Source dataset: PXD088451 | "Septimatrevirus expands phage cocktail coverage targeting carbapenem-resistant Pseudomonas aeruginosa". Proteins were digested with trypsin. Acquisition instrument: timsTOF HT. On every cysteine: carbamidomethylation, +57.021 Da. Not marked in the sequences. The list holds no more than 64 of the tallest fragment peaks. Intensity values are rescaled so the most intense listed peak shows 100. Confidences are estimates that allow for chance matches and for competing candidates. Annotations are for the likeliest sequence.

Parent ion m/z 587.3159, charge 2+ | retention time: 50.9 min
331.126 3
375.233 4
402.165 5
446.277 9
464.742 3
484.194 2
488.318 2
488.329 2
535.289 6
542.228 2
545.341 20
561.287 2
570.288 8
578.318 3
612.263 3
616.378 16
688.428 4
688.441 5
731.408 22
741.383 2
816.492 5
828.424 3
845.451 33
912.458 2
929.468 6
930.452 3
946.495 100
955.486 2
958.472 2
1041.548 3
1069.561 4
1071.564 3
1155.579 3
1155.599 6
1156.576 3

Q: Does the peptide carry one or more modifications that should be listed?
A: No modification to report.

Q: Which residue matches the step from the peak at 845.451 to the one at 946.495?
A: It works out to 101.044, which fits threonine (T) (residue mass 101.048).

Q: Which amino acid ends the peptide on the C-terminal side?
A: R, that is, arginine.

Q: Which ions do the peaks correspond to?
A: y3 375.23; y4 446.28; y5 545.34; y6 616.38; y7 731.41; y8 845.45; y9 946.50; y8-NH3 828.42; y9-NH3 929.47; y9-H2O²⁺ 464.74; b6-NH3 612.26; precursor-H2O²⁺ 578.32; TND internal 331.13; TNDA internal 402.17

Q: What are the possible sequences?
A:
- NITNDAVASLR: 99%

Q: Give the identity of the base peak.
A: m/z 946.495 is due to y9, that is, the last 9 residues (TNDAVASLR), charge 1+.

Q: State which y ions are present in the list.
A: y3, y4, y5, y6, y7, y8 and y9.